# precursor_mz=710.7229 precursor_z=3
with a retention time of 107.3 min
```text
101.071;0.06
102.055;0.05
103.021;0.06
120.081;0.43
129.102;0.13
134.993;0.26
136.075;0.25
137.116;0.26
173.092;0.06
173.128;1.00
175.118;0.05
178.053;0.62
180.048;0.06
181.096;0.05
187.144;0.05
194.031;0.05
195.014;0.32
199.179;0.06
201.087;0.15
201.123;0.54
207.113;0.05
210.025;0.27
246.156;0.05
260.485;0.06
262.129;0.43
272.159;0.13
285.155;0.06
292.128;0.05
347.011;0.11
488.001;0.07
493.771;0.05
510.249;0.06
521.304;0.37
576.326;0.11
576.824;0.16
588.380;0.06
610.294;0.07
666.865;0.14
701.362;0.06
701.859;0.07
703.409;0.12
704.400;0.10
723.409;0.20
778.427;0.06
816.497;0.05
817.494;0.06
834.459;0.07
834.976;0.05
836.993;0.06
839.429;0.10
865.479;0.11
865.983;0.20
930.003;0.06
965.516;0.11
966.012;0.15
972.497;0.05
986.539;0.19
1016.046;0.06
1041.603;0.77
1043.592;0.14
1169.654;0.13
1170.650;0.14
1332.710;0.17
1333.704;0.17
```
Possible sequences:
1. SLAEGNLLYQPQLDTLKAR 99%
Chemical formula: C94H156N26O30 | Mass error: -0.6 ppm | Matched intensity: 55%
Identified fragments:
101.071 imm(Q)
102.055 imm(E)
136.075 imm(Y)
173.092 internal-AE-28
173.128 a2
175.118 y1
201.087 internal-AE
201.123 b2
246.156 y2
272.159 b3
285.155 internal-GNL
292.128 internal-YQ
521.304 y9(2+)
576.326 y10-18(2+)
576.824 y10-17(2+)
588.380 y5
666.865 y11(2+)
703.409 y6
723.409 y12(2+)
816.497 y7
865.479 y15(2+)
865.983 y15(2+) 13C
930.003 y16(2+)
965.516 y17(2+)
966.012 y17(2+) 13C
1041.603 y9
1169.654 y10
1170.650 y10 13C
1332.710 y11
1333.704 y11 13C

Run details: The sample was taken from Homo sapiens. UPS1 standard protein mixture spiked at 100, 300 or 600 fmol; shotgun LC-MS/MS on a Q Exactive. Recorded for this sample: material: UPS1 protein standard spike-in; dose: 100 fmol UPS1; method: Q Exactive shotgun LC-MS/MS. Proteolysis was carried out with trypsin. Fragmentation type: HCD.